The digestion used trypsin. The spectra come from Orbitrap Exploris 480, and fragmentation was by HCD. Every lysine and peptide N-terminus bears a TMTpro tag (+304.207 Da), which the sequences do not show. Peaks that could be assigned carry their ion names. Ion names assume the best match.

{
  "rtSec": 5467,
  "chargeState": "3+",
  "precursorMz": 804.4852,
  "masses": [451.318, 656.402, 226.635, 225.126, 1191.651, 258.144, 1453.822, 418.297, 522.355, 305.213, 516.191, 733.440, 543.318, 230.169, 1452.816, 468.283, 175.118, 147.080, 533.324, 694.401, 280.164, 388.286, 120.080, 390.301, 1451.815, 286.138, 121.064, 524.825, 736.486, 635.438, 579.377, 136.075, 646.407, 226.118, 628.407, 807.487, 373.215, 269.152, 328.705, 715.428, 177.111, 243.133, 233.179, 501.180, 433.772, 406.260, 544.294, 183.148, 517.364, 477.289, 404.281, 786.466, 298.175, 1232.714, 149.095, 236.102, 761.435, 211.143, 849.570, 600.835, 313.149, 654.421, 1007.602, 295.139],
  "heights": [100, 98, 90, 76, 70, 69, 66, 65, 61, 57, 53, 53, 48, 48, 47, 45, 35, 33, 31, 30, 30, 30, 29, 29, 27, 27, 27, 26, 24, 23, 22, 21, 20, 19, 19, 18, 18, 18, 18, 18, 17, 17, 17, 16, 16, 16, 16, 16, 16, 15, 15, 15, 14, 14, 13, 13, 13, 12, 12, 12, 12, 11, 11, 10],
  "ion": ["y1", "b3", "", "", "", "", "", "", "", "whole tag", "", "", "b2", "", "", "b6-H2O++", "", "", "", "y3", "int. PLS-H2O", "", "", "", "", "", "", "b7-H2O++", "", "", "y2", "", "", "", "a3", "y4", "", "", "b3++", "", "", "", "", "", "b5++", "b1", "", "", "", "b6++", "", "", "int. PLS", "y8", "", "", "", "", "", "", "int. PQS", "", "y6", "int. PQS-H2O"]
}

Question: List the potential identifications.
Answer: THLPLSLLPQSLLDQK
Estimated confidence: 99%

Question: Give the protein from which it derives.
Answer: Sulfotransferase 1A1 (Sult1a1, P52840), residues 103 to 118 (other genes whose proteins hold it: 1).

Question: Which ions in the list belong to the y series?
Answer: y1, y2, y3, y4, y6 and y8.

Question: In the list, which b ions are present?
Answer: b1, b2, b3, b5 and b6.

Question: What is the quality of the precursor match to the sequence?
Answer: Referenced to the computed m/z of 804.4888, the error is -4.4 ppm.